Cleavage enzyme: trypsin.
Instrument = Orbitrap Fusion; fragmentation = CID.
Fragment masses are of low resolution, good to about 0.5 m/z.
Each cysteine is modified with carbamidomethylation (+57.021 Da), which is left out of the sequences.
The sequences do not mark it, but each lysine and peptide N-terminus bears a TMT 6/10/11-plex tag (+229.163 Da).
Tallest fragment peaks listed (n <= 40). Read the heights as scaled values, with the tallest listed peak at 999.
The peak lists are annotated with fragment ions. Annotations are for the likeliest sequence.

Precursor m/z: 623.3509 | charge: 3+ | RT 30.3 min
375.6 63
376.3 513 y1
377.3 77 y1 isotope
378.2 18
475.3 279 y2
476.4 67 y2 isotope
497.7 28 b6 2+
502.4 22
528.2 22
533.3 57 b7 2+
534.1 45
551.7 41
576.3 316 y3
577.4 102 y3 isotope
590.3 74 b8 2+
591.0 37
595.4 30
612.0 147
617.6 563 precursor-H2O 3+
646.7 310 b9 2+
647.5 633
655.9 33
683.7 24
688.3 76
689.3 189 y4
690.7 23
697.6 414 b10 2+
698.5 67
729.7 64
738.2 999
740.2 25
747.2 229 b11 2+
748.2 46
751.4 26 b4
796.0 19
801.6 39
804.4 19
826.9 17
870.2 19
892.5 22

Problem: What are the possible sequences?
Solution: CITFDQANLTVK (99%)

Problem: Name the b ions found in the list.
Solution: b4, b6, b7, b8, b9, b10 and b11.